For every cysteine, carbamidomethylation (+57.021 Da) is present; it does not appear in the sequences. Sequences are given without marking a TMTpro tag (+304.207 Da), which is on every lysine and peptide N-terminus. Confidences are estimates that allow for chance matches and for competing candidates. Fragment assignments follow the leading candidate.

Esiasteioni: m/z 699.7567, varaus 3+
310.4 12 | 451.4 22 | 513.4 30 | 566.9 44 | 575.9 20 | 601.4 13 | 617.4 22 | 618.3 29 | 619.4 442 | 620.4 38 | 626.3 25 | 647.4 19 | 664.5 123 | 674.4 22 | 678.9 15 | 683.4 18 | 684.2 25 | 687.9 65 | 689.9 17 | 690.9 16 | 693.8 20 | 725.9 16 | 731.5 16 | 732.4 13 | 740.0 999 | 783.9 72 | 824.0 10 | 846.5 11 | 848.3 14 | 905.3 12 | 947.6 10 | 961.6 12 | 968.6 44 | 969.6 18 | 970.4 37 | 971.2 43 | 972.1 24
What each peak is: 451.4 is y1, 566.9 is b8-H2O^2, 575.9 is b8^2, 617.4 is b9-H2O^2, 619.4 is y3, 620.4 is y3 isotope, 626.3 is b9^2, 674.4 is b10-H2O^2, 740.0 is b11^2
Shortlist: {"TQLIFGSVTNIPAK": 0.99}
Elemental formula: C84[13C]14H163N19[15N]4O26; Monoisotopic mass: 2096.2491 Da; Error: -0.4 ppm; Bond coverage: 4 of 13; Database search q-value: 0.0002; Protein match: Anaphase-promoting complex subunit 1 (ANAPC1, Q9H1A4); Protein's organism: Homo sapiens; Precursor neutral mass: 2096.248 Da

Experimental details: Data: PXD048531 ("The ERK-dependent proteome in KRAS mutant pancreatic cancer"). The sample was sourced from Homo sapiens. Sample details: material: cultured cells; health: pancreatic ductal adenocarcinoma (KRAS mutant); extract: total peptides (global proteome); multiplexed conditions: SCH772984 1 uM vs vehicle (DMSO), 1 h and 24 h; fraction: 8. Proteolytic enzyme: trypsin. Acquisition details: instrument Orbitrap Fusion Lumos, fragmentation CID. Fragments were measured at unit resolution, so match them within 0.5 m/z.